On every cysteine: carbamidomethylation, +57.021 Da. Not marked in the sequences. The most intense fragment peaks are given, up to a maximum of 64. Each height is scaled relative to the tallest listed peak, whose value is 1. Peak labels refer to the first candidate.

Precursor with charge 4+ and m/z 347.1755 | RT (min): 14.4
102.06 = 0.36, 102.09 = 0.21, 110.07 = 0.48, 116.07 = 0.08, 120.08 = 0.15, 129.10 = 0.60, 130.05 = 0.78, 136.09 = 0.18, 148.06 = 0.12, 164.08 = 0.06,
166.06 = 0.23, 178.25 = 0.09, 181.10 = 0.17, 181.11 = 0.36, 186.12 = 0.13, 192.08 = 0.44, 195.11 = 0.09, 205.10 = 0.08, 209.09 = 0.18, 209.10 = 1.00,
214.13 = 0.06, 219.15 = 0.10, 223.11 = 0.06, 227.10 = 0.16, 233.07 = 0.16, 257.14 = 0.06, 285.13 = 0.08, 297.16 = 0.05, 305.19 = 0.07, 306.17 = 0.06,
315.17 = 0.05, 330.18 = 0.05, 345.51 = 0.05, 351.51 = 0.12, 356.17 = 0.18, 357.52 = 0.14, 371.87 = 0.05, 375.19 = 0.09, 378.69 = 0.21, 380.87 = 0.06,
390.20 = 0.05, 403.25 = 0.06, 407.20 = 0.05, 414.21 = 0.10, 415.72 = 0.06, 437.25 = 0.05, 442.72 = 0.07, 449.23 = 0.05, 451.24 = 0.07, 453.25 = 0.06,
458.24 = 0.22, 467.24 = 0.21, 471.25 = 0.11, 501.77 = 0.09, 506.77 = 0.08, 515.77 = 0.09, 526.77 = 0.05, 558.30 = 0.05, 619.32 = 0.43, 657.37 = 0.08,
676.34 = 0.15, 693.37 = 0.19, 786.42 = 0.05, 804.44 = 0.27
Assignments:
148.06: y1 +E
209.10: b2 +AH
356.17: b3 +F
306.17: b5(2+) +VR
414.21: b7(2+) +TN[Deamidated]
442.72: b8(2+) +G
506.77: b9(2+) +K
130.05: y1-H2O
227.10: y2-H2O
181.11: a2
297.16: internal-GKE-H2O
315.17: internal-GKE
403.25: internal-FVR
102.06: E immonium
110.07: H immonium
120.08: F immonium
Peptide: AHFVRTN[Deamidated]GKEPE
Certainty: probable, 95%
PTMs: deamidation on N7; Formula: C60H92N18O20; Error: -0.5 ppm; Explained intensity: 39%; Bond coverage: 7 of 11; From protein: Large ribosomal subunit protein eL21 (RPL21, P46778); Location: 138-149; Species: Homo sapiens; Observed mass: 1384.673 Da; Order not shown by the fragments: A1-H2, V4-R5, T6-N7, E10-P11

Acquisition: Organism: Homo sapiens. Experimental condition: material: cell lysate affinity pull-down; extract: anti-HA pull-down. Digestion enzyme: Glu-C. Note that the data were acquired on Orbitrap Fusion Lumos with HCD fragmentation.